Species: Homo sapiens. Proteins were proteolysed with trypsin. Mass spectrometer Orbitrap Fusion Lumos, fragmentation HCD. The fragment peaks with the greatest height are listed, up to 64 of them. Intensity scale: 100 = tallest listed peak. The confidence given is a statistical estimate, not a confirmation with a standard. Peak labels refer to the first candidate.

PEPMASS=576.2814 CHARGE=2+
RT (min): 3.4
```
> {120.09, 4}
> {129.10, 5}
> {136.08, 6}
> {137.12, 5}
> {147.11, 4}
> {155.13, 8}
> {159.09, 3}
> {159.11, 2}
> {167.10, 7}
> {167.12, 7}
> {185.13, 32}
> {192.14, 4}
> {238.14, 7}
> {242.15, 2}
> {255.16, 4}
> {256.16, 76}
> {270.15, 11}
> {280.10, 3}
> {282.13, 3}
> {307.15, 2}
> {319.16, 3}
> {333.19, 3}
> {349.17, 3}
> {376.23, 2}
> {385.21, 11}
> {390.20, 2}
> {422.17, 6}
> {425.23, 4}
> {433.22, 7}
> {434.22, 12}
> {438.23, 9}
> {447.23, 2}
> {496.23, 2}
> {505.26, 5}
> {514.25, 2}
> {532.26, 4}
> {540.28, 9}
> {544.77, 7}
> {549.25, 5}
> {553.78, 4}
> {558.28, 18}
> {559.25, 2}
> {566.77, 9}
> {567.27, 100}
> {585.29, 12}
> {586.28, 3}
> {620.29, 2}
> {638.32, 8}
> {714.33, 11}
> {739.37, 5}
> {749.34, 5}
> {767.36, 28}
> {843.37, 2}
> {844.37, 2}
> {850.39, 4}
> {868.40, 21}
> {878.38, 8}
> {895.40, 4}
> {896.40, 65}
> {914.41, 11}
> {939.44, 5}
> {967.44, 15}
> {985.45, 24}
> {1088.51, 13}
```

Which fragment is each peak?
m/z 185.13: y1 +R(+10.01)
m/z 256.16: y2 +A
m/z 385.21: y3 +E
m/z 514.25: y4 +E
m/z 585.29: y5 +A
m/z 714.33: y6 +E
m/z 843.37: y7 +E
m/z 914.41: y8 +A
m/z 985.45: y9 +A
m/z 438.23: b4
m/z 567.27: b5 +E
m/z 638.32: b6 +A
m/z 767.36: b7 +E
m/z 896.40: b8 +E
m/z 967.44: b9 +A
m/z 167.12: y1-H2O
m/z 739.37: a7
m/z 868.40: a8
m/z 939.44: a9
m/z 844.37: y7 isotope

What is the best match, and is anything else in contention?
R(+10.01)AAEEAEEAR(+10.01)
Certainty: 99%

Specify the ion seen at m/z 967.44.
At m/z 967.44 the ion is b9, which denotes the first 9 residues (RAAEEAEEA), charge 1+.